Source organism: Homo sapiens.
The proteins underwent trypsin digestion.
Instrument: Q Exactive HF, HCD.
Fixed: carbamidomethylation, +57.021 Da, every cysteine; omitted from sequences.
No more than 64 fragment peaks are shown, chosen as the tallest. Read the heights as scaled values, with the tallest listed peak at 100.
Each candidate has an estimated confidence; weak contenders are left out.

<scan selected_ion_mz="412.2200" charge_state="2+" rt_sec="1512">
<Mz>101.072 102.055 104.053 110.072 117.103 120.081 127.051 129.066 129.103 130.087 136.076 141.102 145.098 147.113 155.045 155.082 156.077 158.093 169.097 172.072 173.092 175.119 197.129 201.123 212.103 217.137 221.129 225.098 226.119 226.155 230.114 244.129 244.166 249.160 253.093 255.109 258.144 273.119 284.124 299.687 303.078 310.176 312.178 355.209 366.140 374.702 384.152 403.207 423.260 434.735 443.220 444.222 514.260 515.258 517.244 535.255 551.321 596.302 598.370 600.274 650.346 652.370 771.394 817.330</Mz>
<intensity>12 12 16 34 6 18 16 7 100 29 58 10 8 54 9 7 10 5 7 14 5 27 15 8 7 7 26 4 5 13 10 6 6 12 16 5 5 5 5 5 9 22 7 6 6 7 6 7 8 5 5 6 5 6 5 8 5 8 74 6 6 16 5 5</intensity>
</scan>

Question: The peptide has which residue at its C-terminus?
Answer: K, that is, lysine.

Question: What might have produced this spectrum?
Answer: GNTQIYK
How sure: 99%

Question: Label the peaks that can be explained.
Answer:
- immonium Q, 101.072
- y1-H2O, 129.103
- y1-NH3, 130.087
- immonium Y, 136.076
- y1, 147.113
- b2-NH3, 155.045
- b2, 172.072
- b3-H2O, 255.109
- b3, 273.119
- y2, 310.176
- y6-H2O 2+, 374.702
- b4-NH3, 384.152
- y3, 423.260
- b5, 514.260
- y4, 551.321
- y5, 652.370

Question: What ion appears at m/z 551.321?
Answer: m/z 551.321 = y4; the last 4 residues (QIYK), charge 1+.

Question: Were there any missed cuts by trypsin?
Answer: No.

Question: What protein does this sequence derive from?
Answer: Leucine-rich glioma-inactivated protein 1 (LGI1, O95970), residues 543 to 549.

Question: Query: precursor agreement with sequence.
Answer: The calculated value is m/z 412.2191, and the resulting error is +2.3 ppm.